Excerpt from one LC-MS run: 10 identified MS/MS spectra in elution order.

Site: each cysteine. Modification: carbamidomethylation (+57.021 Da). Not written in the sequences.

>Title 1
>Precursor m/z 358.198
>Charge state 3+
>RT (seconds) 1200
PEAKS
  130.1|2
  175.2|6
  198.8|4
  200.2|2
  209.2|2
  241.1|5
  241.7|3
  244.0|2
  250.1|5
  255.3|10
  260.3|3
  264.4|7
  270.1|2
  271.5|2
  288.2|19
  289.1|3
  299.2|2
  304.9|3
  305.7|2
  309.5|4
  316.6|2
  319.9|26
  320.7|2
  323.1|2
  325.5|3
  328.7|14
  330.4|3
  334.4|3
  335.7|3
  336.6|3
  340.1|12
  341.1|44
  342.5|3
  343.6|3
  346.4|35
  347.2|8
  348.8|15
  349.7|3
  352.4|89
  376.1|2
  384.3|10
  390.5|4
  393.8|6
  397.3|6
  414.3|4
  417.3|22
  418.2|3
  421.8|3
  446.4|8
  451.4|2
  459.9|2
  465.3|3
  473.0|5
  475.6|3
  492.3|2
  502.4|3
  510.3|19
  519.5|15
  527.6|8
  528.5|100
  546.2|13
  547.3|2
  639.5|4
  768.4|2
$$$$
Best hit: QRELEELR
P(correct): 99%
Explained intensity: 38%
Source protein: Uncharacterized protein (Tb06.30P15.360, Q586H9)
Position in protein: 20-27
Ions assigned: 175.2 y1; 255.3 b4-18^2+; 288.2 y2; 319.9 b5-18^2+; 328.7 b5^2+; 352.4 parent-18^3+; 384.3 b6-18^2+; 414.3 b3; 417.3 y3; 418.2 y3 M+1; 510.3 b4-17; 546.2 y4; 547.3 y4 M+1

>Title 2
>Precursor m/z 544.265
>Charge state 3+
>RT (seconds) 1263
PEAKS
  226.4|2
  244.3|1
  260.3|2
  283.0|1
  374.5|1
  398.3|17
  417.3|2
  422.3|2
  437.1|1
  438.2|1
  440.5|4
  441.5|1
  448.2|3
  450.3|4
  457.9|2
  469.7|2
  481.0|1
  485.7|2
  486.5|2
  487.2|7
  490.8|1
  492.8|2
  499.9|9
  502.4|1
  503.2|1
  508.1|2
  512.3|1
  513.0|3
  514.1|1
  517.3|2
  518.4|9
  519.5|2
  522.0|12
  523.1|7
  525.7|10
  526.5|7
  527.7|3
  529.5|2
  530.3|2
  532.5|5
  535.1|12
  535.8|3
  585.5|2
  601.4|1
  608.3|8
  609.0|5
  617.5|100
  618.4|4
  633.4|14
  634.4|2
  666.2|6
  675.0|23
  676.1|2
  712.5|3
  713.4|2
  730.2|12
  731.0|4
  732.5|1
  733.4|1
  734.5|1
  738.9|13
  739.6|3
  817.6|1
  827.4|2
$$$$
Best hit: GPQDPKEM[Oxidation]VDTLER
P(correct): 99%
Explained intensity: 58%
Source protein: ATP-dependent 6-phosphofructokinase (pfk, O15648)
Position in protein: 174-187
Ions assigned: 398.3 b4; 440.5 y7^2+; 499.9 b9^2+; 518.4 y4; 519.5 y4 M+1; 525.7 y13^3+; 617.5 y10^2+; 633.4 y5; 634.4 y5 M+1; 675.0 y11^2+; 730.2 y12-18^2+ or y12-17^2+; 738.9 y12^2+

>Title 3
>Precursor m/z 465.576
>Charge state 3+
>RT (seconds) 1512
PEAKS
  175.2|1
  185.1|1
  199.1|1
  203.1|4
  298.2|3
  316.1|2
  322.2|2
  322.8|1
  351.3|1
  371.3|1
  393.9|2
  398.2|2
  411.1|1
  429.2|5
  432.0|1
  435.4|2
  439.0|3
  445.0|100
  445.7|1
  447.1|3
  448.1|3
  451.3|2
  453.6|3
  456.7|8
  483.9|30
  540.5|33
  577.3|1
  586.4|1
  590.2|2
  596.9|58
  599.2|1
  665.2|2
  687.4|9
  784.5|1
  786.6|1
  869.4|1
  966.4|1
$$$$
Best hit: TTILPPEAHMER
P(correct): 99%
Explained intensity: 47%
Source protein: Alanine aminotransferase, putative (TB927.1.3950, Q4GYI2)
Position in protein: 541-552
Ions assigned: 203.1 b2; 298.2 b3-18; 316.1 b3; 398.2 y10^3+; 429.2 b4; 483.9 y8^2+; 540.5 y9^2+; 596.9 y10^2+; 869.4 y7

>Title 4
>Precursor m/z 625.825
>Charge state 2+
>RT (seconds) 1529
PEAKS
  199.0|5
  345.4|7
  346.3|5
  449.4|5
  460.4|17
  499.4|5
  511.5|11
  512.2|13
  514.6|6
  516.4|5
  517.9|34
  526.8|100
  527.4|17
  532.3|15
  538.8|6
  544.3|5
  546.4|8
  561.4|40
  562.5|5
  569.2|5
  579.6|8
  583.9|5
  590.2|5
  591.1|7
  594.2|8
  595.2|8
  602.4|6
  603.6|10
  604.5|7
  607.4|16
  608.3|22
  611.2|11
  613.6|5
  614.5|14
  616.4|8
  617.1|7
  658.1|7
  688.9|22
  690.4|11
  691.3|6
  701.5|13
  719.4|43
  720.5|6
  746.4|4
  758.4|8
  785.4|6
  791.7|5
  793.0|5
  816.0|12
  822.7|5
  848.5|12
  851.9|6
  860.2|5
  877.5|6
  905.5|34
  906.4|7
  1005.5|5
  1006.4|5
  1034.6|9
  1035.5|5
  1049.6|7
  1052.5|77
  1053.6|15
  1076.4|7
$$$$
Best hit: VVFGESATDVAR
P(correct): 99%
Explained intensity: 57%
Source protein: UFSP1/2/DUB catalytic domain-containing protein (Tb04.5E12.960, Q580A1)
Position in protein: 170-181
Ions assigned: 345.4 y3; 460.4 y4; 517.9 y10-18^2+; 526.8 y10^2+; 532.3 b5; 544.3 y5-17; 561.4 y5; 562.5 y5 M+1; 690.4 b7; 691.3 b7 M+1; 701.5 y7-18; 719.4 y7; 720.5 y7 M+1; 848.5 y8; 905.5 y9; 906.4 b9; 1005.5 b10; 1034.6 y10-18; 1052.5 y10; 1053.6 y10 M+1

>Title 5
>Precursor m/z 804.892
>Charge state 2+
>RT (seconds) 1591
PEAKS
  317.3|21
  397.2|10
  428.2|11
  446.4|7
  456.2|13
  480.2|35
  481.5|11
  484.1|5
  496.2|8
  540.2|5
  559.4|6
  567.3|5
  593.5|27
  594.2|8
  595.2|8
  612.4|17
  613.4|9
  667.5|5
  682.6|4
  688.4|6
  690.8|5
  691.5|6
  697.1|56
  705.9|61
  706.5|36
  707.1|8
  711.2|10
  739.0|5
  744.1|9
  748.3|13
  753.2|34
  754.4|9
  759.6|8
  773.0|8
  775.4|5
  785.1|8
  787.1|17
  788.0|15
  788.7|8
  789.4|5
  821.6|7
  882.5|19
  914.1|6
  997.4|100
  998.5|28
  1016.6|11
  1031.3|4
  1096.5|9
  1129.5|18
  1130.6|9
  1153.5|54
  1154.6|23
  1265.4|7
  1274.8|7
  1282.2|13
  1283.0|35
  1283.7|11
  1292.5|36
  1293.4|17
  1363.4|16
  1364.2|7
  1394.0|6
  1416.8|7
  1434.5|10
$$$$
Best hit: VVQEGVDECLYAAR
P(correct): 99%
Explained intensity: 61%
Source protein: Aldehyde dehydrogenase, putative (Tb10.70.0630, Q38AY7)
Position in protein: 180-193
Ions assigned: 317.3 y3; 428.2 a4; 456.2 b4; 480.2 y4; 496.2 b5-17; 593.5 y5; 612.4 b6; 613.4 b6 M+1; 705.9 y12^2+; 753.2 y6; 754.4 y6 M+1; 882.5 y7; 997.4 y8; 998.5 y8 M+1; 1016.6 b9; 1096.5 y9; 1129.5 b10; 1130.6 b10 M+1; 1153.5 y10; 1154.6 y10 M+1; 1265.4 y11-17; 1292.5 b11; 1293.4 b11 M+1; 1363.4 b12; 1364.2 b12 M+1; 1434.5 b13

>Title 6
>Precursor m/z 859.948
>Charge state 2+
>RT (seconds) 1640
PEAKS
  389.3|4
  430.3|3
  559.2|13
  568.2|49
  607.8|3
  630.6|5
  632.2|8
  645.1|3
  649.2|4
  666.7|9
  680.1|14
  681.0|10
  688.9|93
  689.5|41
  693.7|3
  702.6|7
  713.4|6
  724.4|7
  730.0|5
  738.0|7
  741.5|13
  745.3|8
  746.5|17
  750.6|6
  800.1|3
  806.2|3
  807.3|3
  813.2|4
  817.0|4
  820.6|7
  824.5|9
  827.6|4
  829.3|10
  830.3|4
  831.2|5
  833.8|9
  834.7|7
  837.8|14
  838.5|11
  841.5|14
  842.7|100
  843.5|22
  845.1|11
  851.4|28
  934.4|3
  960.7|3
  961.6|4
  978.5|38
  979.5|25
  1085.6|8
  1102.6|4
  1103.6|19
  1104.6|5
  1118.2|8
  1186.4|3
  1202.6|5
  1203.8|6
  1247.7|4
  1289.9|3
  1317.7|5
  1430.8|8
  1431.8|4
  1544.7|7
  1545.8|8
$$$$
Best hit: NLDIERPTYTNLNR
P(correct): 90%
Explained intensity: 43%
Ions assigned: 568.2 y9^2+; 680.1 y11-18^2+; 688.9 y11^2+; 713.4 a6; 724.4 b6-17; 741.5 b6; 746.5 y12^2+; 820.6 b7-18; 838.5 b7; 961.6 y8-17; 978.5 y8; 979.5 y8 M+1; 1085.6 b9-17; 1102.6 b9; 1203.8 b10; 1317.7 b11; 1430.8 b12; 1431.8 b12 M+1; 1544.7 b13; 1545.8 b13 M+1

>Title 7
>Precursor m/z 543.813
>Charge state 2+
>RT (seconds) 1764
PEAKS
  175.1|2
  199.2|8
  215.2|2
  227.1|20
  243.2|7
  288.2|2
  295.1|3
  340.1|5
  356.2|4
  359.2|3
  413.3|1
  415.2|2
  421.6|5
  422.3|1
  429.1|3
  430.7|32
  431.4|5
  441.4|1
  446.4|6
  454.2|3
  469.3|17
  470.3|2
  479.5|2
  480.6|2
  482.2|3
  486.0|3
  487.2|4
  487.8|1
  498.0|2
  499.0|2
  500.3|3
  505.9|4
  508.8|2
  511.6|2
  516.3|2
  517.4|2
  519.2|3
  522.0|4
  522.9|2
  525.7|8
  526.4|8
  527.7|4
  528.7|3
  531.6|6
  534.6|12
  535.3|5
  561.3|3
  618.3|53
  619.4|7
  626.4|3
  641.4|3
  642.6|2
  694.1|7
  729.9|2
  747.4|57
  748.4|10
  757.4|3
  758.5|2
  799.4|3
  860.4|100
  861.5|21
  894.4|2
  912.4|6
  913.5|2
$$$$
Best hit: LLLEGDSALR
P(correct): 99%
Explained intensity: 75%
Source protein: TPR-repeat-containing chaperone protein DNAJ, putative (Tb07.28B13.340, Q57WH8)
Position in protein: 44-53
Ions assigned: 175.1 y1; 199.2 a2; 227.1 b2; 288.2 y2; 340.1 b3; 359.2 y3; 430.7 y8^2+; 446.4 y4; 469.3 b4; 470.3 b4 M+1; 526.4 b5; 534.6 parent-18^2+; 561.3 y5; 618.3 y6; 619.4 y6 M+1; 641.4 b6; 747.4 y7; 748.4 y7 M+1; 799.4 b8; 860.4 y8; 861.5 y8 M+1; 912.4 b9; 913.5 b9 M+1

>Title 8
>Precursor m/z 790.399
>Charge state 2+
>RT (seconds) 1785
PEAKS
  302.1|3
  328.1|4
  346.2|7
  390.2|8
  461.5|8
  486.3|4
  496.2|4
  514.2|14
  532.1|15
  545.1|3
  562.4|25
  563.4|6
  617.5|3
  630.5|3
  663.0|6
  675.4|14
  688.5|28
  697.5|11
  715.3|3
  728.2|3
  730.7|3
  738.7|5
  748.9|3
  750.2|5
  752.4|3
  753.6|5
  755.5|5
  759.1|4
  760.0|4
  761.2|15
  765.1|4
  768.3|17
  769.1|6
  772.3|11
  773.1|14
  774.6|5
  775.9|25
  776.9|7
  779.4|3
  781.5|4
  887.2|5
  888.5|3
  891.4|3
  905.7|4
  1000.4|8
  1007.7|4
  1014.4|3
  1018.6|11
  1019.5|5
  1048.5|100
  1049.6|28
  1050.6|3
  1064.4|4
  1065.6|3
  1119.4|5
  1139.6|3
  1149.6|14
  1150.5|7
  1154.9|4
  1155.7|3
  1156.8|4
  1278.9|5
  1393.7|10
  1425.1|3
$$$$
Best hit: SVDETPYLITAGADK
P(correct): 99%
Explained intensity: 55%
Source protein: Uncharacterized protein (Tb06.5F5.460, Q583P8)
Position in protein: 352-366
Ions assigned: 302.1 b3; 390.2 y4; 514.2 b5-18; 532.1 b5; 562.4 y6; 563.4 y6 M+1; 675.4 y7; 688.5 y13-18^2+; 697.5 y13^2+; 781.5 parent-18^2+; 1000.4 b9-18; 1018.6 b9; 1019.5 b9 M+1; 1048.5 y10; 1049.6 y10 M+1; 1149.6 y11; 1150.5 y11 M+1; 1393.7 y13

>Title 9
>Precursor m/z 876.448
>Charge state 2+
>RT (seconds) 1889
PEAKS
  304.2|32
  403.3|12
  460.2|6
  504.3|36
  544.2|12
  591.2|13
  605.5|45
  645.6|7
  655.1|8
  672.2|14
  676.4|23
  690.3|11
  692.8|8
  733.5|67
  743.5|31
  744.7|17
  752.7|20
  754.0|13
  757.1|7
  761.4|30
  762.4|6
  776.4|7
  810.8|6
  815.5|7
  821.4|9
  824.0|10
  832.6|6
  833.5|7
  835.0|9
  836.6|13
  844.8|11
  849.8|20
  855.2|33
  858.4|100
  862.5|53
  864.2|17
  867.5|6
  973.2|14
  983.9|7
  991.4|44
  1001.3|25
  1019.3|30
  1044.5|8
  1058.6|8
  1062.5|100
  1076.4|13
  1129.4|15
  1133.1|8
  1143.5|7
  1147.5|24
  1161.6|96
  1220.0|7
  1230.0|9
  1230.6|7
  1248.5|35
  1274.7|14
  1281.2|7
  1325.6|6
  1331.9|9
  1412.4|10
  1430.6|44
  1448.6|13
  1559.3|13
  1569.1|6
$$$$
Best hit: TFTQIVAEEGATTVER
P(correct): 99%
Explained intensity: 56%
Source protein: Acyl-CoA dehydrogenase, mitochondrial, putative (Tb08.29O9.60, Q580I1)
Position in protein: 185-200
Ions assigned: 304.2 y2; 403.3 y3; 460.2 b4-18; 504.3 y4; 591.2 b5; 605.5 y5; 676.4 y6; 690.3 b6; 733.5 y7; 743.5 b7-18 or y14-18^2+; 752.7 y14^2+; 761.4 b7; 762.4 b7 M+1; 862.5 y8; 867.5 parent-18^2+; 991.4 y9; 1044.5 y10-18; 1058.6 b10-18; 1062.5 y10; 1143.5 y11-18; 1147.5 b11; 1161.6 y11; 1230.6 b12-18; 1248.5 b12; 1274.7 y12

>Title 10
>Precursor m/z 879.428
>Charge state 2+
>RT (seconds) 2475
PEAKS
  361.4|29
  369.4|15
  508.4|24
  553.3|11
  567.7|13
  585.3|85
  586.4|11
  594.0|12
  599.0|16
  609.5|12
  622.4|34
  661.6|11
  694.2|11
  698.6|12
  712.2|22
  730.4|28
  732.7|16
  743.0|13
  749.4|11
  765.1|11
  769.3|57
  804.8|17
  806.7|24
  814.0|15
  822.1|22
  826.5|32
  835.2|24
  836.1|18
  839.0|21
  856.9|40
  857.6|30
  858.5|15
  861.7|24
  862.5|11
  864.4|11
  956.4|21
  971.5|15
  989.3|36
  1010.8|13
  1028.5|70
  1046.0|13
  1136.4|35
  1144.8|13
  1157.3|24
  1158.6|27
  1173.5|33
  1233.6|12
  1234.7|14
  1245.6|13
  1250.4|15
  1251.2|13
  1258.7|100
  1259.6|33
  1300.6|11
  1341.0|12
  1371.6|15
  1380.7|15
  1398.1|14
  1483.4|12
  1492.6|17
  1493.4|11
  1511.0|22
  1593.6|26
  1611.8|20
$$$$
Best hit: AGEEITEQMFNFITK
P(correct): 99%
Explained intensity: 44%
Source protein: histidine--tRNA ligase (Tb06.4M18.280, Q584V0)
Position in protein: 101-115
Ions assigned: 361.4 y3; 369.4 b4-18; 508.4 y4; 622.4 y5; 712.2 b7-18; 730.4 b7; 769.3 y6; 971.5 b9-18; 989.3 b9; 1028.5 y8; 1136.4 b10; 1233.6 b11-17; 1250.4 b11; 1251.2 b11 M+1; 1258.7 y10; 1259.6 y10 M+1; 1371.6 y11; 1380.7 b12-17; 1492.6 b13-18; 1593.6 b14-18; 1611.8 b14

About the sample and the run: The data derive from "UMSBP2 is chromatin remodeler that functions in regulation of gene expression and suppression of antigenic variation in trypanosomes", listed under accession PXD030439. The origin of the sample is Trypanosoma brucei. Sample conditions: material: cell lysate; treatment: affinity pull-down with TbUMSBP2 bait; extract: high-salt eluate, SDS-PAGE gel band, tryptic digest. Digestion was done with trypsin. Setup: LTQ Orbitrap, CID. Expect fragment mass errors of up to 0.5 m/z.